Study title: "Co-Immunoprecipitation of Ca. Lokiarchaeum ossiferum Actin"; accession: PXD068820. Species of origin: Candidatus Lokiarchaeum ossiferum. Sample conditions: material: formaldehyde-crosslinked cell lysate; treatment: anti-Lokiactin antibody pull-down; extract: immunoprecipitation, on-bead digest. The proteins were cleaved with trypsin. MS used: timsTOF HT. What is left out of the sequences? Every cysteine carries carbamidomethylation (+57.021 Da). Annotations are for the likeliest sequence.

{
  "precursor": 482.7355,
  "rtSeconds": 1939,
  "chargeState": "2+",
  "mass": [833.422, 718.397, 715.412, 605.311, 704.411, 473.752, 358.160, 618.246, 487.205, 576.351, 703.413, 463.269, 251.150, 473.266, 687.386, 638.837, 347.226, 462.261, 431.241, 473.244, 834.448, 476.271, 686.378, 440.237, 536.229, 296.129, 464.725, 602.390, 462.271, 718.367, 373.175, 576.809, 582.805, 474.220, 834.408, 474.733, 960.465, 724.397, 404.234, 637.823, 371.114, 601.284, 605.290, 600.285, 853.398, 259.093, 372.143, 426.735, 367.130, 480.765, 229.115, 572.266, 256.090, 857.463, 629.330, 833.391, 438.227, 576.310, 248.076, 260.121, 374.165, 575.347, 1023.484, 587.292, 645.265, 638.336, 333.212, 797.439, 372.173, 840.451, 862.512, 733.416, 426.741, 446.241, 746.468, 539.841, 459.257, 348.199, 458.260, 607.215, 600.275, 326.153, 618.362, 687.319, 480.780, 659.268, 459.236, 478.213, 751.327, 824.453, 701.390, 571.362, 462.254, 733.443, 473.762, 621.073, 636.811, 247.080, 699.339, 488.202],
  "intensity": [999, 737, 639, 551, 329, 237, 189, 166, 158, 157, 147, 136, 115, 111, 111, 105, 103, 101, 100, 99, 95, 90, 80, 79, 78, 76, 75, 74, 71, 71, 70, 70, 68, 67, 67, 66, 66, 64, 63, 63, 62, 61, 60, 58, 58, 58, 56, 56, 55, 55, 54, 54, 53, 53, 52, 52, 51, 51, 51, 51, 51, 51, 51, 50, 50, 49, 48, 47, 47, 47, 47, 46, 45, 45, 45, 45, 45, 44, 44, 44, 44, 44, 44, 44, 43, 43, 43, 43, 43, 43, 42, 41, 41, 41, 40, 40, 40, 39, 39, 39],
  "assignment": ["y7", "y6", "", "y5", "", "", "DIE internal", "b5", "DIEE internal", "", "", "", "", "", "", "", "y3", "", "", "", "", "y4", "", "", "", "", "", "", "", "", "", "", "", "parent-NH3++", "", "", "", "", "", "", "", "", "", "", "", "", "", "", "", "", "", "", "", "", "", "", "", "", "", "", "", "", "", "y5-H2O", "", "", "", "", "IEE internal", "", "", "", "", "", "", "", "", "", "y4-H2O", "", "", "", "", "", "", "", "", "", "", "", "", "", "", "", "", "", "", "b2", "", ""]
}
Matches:
#1 MDIEEISK, probability 0.98
PTMs: none; Molecular formula: C40H69N9O16S; Monoisotopic mass: 963.4583 Da; Precursor mass error: -1.9 ppm; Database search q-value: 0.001; Protein: Transcription regulator TrmB N-terminal domain-containing protein (NEF87_000448, A0ABY6HLH3); Position in protein: 553-560; Order not fixed by the main ion series: I6-K8